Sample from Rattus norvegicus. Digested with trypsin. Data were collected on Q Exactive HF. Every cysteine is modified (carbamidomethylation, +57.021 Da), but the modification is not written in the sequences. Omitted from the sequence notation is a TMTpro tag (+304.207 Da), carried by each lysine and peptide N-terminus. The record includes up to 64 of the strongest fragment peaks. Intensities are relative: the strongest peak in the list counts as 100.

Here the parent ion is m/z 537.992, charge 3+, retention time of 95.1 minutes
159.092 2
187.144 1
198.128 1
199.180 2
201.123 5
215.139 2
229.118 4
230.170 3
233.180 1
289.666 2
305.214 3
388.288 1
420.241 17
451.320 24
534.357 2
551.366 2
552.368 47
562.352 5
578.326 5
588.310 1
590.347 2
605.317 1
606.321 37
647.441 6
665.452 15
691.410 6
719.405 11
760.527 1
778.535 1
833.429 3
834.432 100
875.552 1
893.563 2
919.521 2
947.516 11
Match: DWIDILTK, probability 0.99
Modifications: only the fixed ones; Elemental formula: C63[13C]14H124N12[15N]4O20; Calculated mass: 1610.9529 Da; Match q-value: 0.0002; Source protein: Ras GTPase-activating protein 3 (Rasa3, Q9QYJ2); Location: 667-674; Order not fixed by the main ion series: none
Fragment assignments:
834.43: b4
552.37: y2
606.32: b2
451.32: y1
420.24: b1
665.45: y3
947.52: b5
719.41: b3
647.44: y3-H2O
691.41: a3
578.33: a2
201.12: int(ID-CO)
229.12: int(ID)
305.21: tag ion
919.52: a5
893.56: y5
534.36: y2-H2O
159.09: imm(W)
215.14: int(LT)
875.55: y5-H2O
778.54: y4
588.31: b2-H2O
187.14: int(LT-CO)
760.53: y4-H2O